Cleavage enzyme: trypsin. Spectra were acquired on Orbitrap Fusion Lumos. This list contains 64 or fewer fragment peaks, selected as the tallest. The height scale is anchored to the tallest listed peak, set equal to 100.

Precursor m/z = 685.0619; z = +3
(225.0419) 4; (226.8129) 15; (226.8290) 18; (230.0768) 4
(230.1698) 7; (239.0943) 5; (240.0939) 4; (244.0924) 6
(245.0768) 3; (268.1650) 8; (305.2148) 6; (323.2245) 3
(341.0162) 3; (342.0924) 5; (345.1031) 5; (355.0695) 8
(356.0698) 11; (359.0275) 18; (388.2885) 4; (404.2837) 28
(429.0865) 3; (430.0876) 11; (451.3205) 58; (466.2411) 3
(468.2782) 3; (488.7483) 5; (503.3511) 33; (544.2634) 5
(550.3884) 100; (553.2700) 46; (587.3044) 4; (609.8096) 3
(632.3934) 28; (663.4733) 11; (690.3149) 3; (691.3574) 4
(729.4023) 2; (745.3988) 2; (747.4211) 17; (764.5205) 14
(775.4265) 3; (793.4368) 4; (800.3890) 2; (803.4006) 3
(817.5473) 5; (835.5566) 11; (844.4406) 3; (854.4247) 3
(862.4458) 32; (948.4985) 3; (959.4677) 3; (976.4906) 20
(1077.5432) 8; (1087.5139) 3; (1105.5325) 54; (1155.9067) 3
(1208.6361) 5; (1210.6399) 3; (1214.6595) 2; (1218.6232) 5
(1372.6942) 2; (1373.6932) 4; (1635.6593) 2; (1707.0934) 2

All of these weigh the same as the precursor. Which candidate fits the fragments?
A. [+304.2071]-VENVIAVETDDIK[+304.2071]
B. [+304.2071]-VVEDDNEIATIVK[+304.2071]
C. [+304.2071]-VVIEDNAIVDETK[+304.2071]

B fits best. b and y ion matches: 2 for A, 13 for B and 3 for C.

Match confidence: near certain, 99%
Fragment annotation: {"230.08": "internal-DN", "244.09": "internal-NE", "245.08": "internal-ED", "305.21": "tag ion", "345.10": "internal-DDN", "404.28": "b1", "451.32": "y1", "503.35": "b2", "550.39": "y2", "632.39": "b3", "663.47": "y3", "747.42": "b4", "764.52": "y4", "817.55": "y5-H2O", "835.56": "y5", "844.44": "b5-H2O", "862.45": "b5", "948.50": "a6", "959.47": "b6-NH3", "976.49": "b6", "1077.54": "a7", "1087.51": "b7-H2O", "1105.53": "b7", "1218.62": "b8", "1372.69": "b10-H2O"}